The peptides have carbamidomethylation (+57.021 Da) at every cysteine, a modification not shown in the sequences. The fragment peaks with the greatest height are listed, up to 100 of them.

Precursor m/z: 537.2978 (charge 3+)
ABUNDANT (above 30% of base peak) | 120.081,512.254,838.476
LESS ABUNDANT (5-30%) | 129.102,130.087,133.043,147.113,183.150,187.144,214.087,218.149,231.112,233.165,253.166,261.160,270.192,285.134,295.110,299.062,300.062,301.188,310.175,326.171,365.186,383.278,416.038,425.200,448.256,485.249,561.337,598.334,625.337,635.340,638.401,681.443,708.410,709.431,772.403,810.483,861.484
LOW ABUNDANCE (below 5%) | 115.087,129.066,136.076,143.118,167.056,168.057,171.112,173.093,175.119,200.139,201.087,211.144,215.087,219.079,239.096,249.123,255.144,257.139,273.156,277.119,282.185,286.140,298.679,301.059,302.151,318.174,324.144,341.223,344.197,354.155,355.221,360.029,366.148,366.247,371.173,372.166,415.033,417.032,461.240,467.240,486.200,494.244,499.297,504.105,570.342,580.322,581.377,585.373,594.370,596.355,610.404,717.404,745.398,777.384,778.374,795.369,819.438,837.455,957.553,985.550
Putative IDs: {"LRLPTGAEFLFM(ox)AK": "almost certain, 99%"}
Theoretical neutral mass: 1608.8698 Da
Mass error: +1.1 ppm
Share of listed intensity explained: 68%
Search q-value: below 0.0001
From protein: Uncharacterized protein (DPMN_099598, A0A9D4LF84)
Protein positions: 47-60
Observed mass: 1608.872 Da
Residues the ladder does not order: L1-R2, P4-T5
Peak assignments: imm(F) = 120.081, y_4 = 512.254, b_8 = 838.476, y_4-64 = 448.256, b_7 = 709.431, a_8 = 810.483, b_6 = 638.401, y_5 = 625.337, y_1-18 = 129.102, a_7 = 681.443, y_2 = 218.149, y_5-64 = 561.337, y_3 = 365.186, y_1 = 147.113, FL-28 internal = 233.165, y_3-64 = 301.188, y_6-64 = 708.410, b_2-17 = 253.166, y_6 = 772.403, b_2 = 270.192, b_3 = 383.278, FL internal = 261.160, LP-28 internal = 183.150, y_1-17 = 130.087, FM(ox) internal = 295.110, a_9 = 957.553, b_9 = 985.550, a_6 = 610.404, b_7^2 = 355.221, y_2-18 = 200.139, FM(ox)A internal = 366.148, b_5 = 581.377, AE internal = 201.087, EF-28 internal = 249.123, AE-28 internal = 173.093, LP internal = 211.144, GA internal = 129.066, y_7-64 = 837.455, EF internal = 277.119, AEFL internal = 461.240, M(ox)A internal = 219.079, b_5-18^2 = 282.185, b_3-17 = 366.247, y_4-18 = 494.244

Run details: The sample material stems from Dreissena polymorpha. Cleaved with trypsin. The mass spectrometer used for acquisition was Q Exactive HF.